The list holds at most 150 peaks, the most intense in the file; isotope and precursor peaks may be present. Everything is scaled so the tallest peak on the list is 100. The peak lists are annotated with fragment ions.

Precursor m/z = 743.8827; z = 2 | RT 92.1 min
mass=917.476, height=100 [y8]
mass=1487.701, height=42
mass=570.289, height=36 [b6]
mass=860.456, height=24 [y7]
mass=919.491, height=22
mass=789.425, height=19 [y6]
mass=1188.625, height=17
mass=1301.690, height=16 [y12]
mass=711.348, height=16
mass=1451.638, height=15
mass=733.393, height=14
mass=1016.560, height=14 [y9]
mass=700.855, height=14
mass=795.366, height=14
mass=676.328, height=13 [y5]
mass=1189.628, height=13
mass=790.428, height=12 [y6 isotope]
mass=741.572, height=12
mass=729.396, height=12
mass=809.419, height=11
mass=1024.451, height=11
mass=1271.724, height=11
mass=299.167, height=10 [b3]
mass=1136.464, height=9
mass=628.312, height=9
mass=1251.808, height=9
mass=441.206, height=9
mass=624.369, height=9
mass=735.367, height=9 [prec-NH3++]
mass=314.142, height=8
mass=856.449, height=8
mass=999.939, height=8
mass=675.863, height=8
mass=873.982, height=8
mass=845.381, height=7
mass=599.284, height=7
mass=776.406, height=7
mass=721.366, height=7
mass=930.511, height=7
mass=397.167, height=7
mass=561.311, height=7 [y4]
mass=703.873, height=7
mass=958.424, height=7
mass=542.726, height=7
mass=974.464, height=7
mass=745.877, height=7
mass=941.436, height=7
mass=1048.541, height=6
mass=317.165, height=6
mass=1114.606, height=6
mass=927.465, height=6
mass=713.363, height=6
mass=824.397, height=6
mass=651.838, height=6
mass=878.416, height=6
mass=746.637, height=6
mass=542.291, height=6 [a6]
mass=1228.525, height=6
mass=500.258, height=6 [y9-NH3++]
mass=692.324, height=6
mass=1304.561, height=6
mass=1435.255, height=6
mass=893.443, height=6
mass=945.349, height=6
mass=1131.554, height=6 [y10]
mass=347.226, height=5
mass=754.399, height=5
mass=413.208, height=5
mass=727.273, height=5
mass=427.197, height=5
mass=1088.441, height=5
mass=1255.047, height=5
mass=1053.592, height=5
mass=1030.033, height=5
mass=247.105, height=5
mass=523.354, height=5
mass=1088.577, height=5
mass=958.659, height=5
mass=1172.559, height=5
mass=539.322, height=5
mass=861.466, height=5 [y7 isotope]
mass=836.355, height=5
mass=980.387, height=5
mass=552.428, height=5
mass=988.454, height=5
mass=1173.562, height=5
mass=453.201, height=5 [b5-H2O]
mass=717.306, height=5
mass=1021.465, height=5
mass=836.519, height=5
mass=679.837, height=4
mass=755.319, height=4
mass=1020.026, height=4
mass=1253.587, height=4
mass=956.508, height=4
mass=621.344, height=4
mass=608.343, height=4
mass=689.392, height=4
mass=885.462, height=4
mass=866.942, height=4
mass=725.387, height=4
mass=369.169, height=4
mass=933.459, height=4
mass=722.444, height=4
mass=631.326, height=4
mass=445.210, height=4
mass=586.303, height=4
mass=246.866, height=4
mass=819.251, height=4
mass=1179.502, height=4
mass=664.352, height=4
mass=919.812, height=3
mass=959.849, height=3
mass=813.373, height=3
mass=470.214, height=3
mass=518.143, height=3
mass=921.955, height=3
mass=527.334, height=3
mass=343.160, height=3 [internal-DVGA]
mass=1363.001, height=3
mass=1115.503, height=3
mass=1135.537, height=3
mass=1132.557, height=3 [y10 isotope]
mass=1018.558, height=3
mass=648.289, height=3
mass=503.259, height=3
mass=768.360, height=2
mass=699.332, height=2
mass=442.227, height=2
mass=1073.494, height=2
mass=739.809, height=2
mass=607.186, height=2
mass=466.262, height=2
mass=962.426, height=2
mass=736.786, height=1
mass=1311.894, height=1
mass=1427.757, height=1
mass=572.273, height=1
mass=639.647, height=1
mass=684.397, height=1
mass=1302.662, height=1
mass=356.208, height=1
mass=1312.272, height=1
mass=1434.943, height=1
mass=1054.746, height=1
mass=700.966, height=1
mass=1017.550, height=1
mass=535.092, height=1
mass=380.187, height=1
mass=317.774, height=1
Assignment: GQLGDVGALDTVWR
Probability: 99%
Chemical formula: C65H103N19O21 | Theoretical neutral mass: 1485.7576 Da | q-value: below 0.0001 | From protein: Tyrosine-protein phosphatase non-receptor type 23 (PTPN23, Q9H3S7)

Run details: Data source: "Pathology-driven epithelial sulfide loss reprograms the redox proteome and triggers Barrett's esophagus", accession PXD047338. Sample source (organism): Homo sapiens. Conditions of this sample: material: esophageal biopsy. The digest was prepared with trypsin. The instrument was timsTOF Pro 2.